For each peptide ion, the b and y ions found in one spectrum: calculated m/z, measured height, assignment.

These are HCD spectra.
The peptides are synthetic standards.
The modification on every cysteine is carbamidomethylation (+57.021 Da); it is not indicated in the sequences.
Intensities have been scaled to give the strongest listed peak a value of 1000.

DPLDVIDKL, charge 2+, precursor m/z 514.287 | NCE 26
702.403   1000 = y_6
815.487   523 = y_7
441.198   455 = b_4
456.774   455 = y_8(2+)
540.266   386 = b_5
213.087   375 = b_2
488.308   364 = y_4
587.376   352 = y_5
326.171   318 = b_3
375.224   261 = y_3
653.350   182 = b_6
260.197   159 = y_2
132.102   148 = y_1
768.377   148 = b_7
896.472   102 = b_8
408.247   45 = y_7(2+)
448.740   45 = b_8(2+)
912.540   23 = y_8

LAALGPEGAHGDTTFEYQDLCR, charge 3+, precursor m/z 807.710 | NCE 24
1026.939   1000 = y_18(2+)
1119.000   460 = y_20(2+)
998.429   450 = y_17(2+)
256.166   370 = b_3
1083.481   350 = y_19(2+)
185.128   260 = b_2
1154.519   150 = y_21(2+)
854.383   130 = y_6
369.250   90 = b_4
563.261   80 = y_4
885.381   70 = y_15(2+)
691.319   60 = y_5
983.425   50 = y_7
175.119   40 = y_1
426.271   40 = b_5
1130.494   40 = y_8
1504.637   40 = y_12
335.150   30 = y_2
427.695   30 = y_6(2+)
448.234   30 = y_3
784.373   30 = b_16(2+)
1089.532   20 = b_12
1332.589   20 = y_10

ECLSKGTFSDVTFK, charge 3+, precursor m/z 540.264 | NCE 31
696.356   1000 = y_6
609.324   910 = y_5
608.814   720 = y_11(2+)
665.356   640 = y_12(2+)
395.229   460 = y_3
494.297   440 = y_4
565.298   400 = y_10(2+)
1001.494   380 = y_9
294.181   320 = y_2
843.425   300 = y_7
147.113   250 = y_1
290.081   170 = b_2
745.371   120 = y_13(2+)
422.216   80 = y_7(2+)
944.472   70 = y_8
348.682   60 = y_6(2+)
618.292   50 = b_5
462.218   30 = b_8(2+)
1129.589   30 = y_10
1216.621   20 = y_11
490.197   10 = b_4
923.429   10 = b_8

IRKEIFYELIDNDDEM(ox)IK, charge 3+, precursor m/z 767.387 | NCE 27
596.840   1000 = b_9(2+)
995.399   880 = y_8
1108.483   400 = y_9
540.298   360 = b_8(2+)
653.382   280 = b_10(2+)
880.372   250 = y_7
710.895   240 = b_11(2+)
1079.588   210 = b_8
1192.672   190 = b_9
766.329   130 = y_6
1221.567   120 = y_10
640.414   110 = b_5
787.482   110 = b_6
475.777   100 = b_7(2+)
950.546   100 = b_7
651.302   90 = y_5
147.113   70 = y_1
536.275   60 = y_4
554.745   60 = y_9(2+)
611.287   50 = y_10(2+)
1350.609   50 = y_11
407.232   40 = y_3
527.330   40 = b_4
825.430   40 = b_13(2+)
260.197   30 = y_2
270.192   30 = b_2
394.245   30 = b_6(2+)
1020.983   30 = b_16(2+)
882.944   20 = b_14(2+)
947.465   20 = b_15(2+)
1305.757   20 = b_10
398.287   10 = b_3
440.689   10 = y_7(2+)
498.203   10 = y_8(2+)
1077.525   10 = b_17(2+)

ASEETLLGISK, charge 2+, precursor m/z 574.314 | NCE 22
404.250   1000 = y_4
234.145   870 = y_2
860.509   830 = y_8
731.466   820 = y_7
989.551   660 = y_9
517.334   630 = y_5
159.076   540 = b_2
630.419   450 = y_6
495.279   420 = y_9(2+)
538.795   360 = y_10(2+)
417.162   320 = b_4
744.377   280 = b_7
914.483   230 = b_9
631.293   200 = b_6
288.119   160 = b_3
801.399   140 = b_8
518.209   130 = b_5
347.229   120 = y_3
147.113   100 = y_1
1076.583   100 = y_10
1001.515   60 = b_10
366.237   20 = y_7(2+)

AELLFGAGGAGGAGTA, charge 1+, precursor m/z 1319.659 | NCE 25
746.343   1000 = y_11
618.284   890 = y_9
887.462   710 = b_10
893.411   700 = y_12
1072.542   580 = b_13
816.425   440 = b_9
702.382   320 = b_7
1001.505   310 = b_12
944.484   300 = b_11
689.321   280 = y_10
759.404   270 = b_8
1230.611   260 = b_15
561.263   230 = y_8
1006.495   230 = y_13
1129.564   190 = b_14
574.324   180 = b_5
433.204   160 = y_6
314.171   150 = b_3
427.255   130 = b_4
631.345   130 = b_6
1119.579   100 = y_14
504.241   90 = y_7
376.183   50 = y_5
201.087   20 = b_2
248.124   20 = y_3

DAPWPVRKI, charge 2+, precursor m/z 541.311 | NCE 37
612.419   1000 = y_5
798.498   160 = y_6
895.551   110 = y_7
448.279   40 = y_7(2+)
187.071   30 = b_2
306.713   30 = y_5(2+)
515.366   30 = y_4
399.753   20 = y_6(2+)
416.298   20 = y_3

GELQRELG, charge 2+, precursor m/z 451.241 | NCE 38
715.410   1000 = y_6
602.326   920 = y_5
187.071   590 = b_2
584.315   480 = b_5
474.267   440 = y_4
713.358   170 = b_6
189.123   110 = y_2
300.155   70 = b_3
826.442   20 = b_7

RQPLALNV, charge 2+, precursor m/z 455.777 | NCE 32
566.341   1000 = b_5
679.425   500 = b_6
793.468   240 = b_7
495.304   210 = b_4
232.129   160 = y_2
285.167   150 = b_2
118.086   130 = y_1
248.156   60 = b_4(2+)
283.674   40 = b_5(2+)
340.216   20 = b_6(2+)

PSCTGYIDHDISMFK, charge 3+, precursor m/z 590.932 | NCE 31
837.369   1000 = y_14(2+)
793.853   540 = y_13(2+)
147.113   440 = y_1
713.837   410 = y_12(2+)
294.181   390 = y_2
573.730   370 = b_10(2+)
992.451   370 = y_8
740.365   310 = y_6
663.313   300 = y_11(2+)
185.092   280 = b_2
877.424   280 = y_7
1105.535   260 = y_9
439.215   250 = y_7(2+)
512.254   240 = y_4
625.338   220 = y_5
666.255   180 = b_6
673.788   180 = b_12(2+)
1325.620   160 = y_11
634.803   140 = y_10(2+)
425.222   120 = y_3
894.366   110 = b_8
1426.667   110 = y_12
496.729   100 = y_8(2+)
630.272   100 = b_11(2+)
345.123   80 = b_3
553.271   80 = y_9(2+)
1268.598   70 = y_10
446.170   40 = b_4
503.192   30 = b_5
516.216   30 = b_9(2+)